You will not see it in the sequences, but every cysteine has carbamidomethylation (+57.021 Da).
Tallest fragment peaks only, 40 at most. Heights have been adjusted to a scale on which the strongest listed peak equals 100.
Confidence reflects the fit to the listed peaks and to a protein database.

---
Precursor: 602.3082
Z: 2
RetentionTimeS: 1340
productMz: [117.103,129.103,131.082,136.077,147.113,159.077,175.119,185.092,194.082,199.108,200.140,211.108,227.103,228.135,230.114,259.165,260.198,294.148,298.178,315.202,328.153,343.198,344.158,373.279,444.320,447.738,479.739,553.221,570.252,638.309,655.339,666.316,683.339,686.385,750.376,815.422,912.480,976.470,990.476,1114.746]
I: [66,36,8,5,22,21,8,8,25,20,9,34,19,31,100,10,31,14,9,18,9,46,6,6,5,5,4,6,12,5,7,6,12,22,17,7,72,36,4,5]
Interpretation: VQPETQNLM(ox)K (prob. 0.99)
Intensity explained: 45%; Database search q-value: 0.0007; Precursor neutral mass: 1202.602 Da
Fragment ions:
- 912.480: y(8)-CH4SO
- 129.103: y(1)-H2O
- 976.470: y(8)
- 211.108: b(2)-NH3
- 228.135: b(2)
- 686.385: y(6)-CH4SO
- 147.113: y(1)
- 750.376: y(6)
- 294.148: y(2)
- 570.252: internal PETQN
- 683.339: b(6)
- 328.153: internal PET
- 200.140: a(2)
- 815.422: y(7)-CH4SO
- 655.339: a(6)
- 666.316: b(6)-NH3
- 344.158: internal TQN
- 479.739: y(8)-H2O++

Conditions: Sample conditions: material: cell pellet. Enzyme: trypsin. The experiment used Q Exactive as its mass spectrometer.